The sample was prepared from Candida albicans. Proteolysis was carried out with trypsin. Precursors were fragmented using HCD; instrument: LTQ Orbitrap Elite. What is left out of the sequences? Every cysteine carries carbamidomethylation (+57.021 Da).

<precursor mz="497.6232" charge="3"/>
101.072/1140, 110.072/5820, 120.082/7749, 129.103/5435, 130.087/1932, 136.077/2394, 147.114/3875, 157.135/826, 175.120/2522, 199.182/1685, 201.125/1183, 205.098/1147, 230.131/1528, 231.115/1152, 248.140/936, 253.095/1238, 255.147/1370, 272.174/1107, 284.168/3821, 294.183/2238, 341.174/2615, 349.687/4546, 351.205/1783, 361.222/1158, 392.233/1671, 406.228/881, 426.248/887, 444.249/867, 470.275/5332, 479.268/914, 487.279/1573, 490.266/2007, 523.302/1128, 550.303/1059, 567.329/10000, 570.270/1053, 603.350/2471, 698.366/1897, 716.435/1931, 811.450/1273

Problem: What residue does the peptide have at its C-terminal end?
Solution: That is arginine (R).

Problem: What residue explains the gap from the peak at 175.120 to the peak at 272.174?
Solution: Observed difference: 97.054. Matching residue: proline (P). Residue mass: 97.053.

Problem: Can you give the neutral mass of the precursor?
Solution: 1489.848 Da; that is (m/z − 1.00728) times 3.

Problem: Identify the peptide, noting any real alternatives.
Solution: {"KFGIHDLLPPTPR": "almost certain, 99%"}

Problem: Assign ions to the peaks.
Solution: 110.072 imm H, 120.082 imm F, 175.120 y1, 205.098 internal-FG, 253.095 internal-HD, 255.147 y2-NH3, 272.174 y2, 284.168 y5^2, 341.174 b6-NH3^2, 349.687 b6^2, 406.228 b7^2, 470.275 y4, 523.302 y9^2, 550.303 y5-NH3, 567.329 y5, 698.366 b6, 811.450 b7

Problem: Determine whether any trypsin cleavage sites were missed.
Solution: The missed-cleavage count is 1, with no cut after K1.